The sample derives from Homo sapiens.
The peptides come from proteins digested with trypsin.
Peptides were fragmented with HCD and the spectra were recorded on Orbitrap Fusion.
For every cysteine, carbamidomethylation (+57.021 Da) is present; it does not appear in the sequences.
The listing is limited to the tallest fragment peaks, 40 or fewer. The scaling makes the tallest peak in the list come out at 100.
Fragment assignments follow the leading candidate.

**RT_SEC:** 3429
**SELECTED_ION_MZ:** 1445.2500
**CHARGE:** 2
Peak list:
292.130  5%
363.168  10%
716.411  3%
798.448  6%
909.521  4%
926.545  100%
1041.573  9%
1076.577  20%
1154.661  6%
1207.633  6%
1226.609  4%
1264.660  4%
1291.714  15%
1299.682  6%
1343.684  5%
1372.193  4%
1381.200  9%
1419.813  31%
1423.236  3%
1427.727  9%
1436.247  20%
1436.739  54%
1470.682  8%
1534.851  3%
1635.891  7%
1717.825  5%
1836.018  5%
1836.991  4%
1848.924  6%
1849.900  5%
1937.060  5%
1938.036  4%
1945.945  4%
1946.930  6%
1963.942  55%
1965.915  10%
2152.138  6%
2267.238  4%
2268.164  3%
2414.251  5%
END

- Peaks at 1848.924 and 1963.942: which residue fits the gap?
  Gap 115.018: aspartate (D), residue mass 115.027.

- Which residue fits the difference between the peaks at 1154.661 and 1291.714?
  The gap is 137.053, which matches histidine (H), residue mass 137.059.

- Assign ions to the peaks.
  b2 292.130, b3 363.168, y6 716.411, y8-NH3 909.521, y8 926.545, y9 1041.573, y19^2 1076.577, y10 1154.661, y21^2 1207.633, y11 1291.714, y23^2 1299.682, b23^2 1343.684, b24^2 1372.193, y12 1419.813, precursor-H2O^2 1436.247, precursor-NH3^2 1436.739, b13 1470.682, y13 1534.851, y14 1635.891, b15-H2O 1717.825, y16 1836.018, b16 1848.924, y17 1937.060, b17-H2O 1945.945, b17-NH3 1946.930, b17 1963.942, y19 2152.138, y21 2414.251

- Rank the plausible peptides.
  1. YQAIFDNTTSLTDKHLDPIRENLGK (99%)

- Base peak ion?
  The ion at m/z 926.545 is y8, corresponding to the last 8 residues (PIRENLGK), charge 1+.

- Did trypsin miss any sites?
  The missed-cleavage count is 2, with no cut after K14 and R20.

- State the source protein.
  Receptor-interacting serine/threonine-protein kinase 1 (RIPK1, Q13546), residues 572 to 596.